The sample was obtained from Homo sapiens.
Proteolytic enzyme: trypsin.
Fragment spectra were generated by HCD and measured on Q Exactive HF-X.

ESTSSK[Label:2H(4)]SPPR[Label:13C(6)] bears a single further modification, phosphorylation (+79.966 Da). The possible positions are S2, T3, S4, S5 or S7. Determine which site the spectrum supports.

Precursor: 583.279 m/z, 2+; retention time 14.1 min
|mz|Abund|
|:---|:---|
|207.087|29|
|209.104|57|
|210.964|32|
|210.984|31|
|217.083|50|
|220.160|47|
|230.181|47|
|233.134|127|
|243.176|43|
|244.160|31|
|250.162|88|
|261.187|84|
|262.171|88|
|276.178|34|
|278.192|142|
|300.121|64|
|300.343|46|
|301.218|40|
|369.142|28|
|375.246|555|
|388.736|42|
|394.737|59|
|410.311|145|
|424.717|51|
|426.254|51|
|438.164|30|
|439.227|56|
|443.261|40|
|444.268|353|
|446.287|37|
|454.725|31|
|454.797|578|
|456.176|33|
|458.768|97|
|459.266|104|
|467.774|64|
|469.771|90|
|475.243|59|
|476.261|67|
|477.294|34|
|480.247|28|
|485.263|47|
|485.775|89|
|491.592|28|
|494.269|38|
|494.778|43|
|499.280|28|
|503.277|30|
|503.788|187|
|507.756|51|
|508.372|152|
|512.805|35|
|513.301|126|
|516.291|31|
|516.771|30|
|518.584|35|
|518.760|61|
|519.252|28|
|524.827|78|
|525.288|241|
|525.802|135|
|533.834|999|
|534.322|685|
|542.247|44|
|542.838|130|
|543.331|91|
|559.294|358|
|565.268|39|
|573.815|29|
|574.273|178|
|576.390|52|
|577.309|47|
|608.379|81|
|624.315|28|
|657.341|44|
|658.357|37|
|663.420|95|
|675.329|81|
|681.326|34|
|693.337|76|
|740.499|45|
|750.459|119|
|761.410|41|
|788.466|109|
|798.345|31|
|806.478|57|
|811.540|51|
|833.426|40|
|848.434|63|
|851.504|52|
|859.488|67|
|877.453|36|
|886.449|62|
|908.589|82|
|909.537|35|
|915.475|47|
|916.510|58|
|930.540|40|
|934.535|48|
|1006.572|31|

The site turns out to be S7: ESTSSK[Label:2H(4)]S[Phospho]PPR[Label:13C(6)]. Localization to S7 is in line with y4 at 542.247 and b6 at 624.315; localization to S5 is not. S7 fits y4 at 542.247, b6 at 624.315 and y6 at 761.410; the alternative, S4, fails to. Looking at y7++ at 424.717, y4 at 542.247 and y7 at 848.434, the match is with S7, not with T3.

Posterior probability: 0.99
Peak labels: 217.083 (b2), 278.192 (y2), 300.121 (b3-H2O), 375.246 (y3), 424.717 (y7++), 426.254 (y8-H3PO4++), 444.268 (y4-H3PO4), 469.771 (y9-H3PO4++), 475.243 (y8++), 518.760 (y9++), 542.247 (y4), 574.273 (precursor-H2O++), 576.390 (y5-H3PO4), 624.315 (b6), 657.341 (y5-NH3), 663.420 (y6-H3PO4), 693.337 (b7-H3PO4), 750.459 (y7-H3PO4), 761.410 (y6), 848.434 (y7), 851.504 (y8-H3PO4)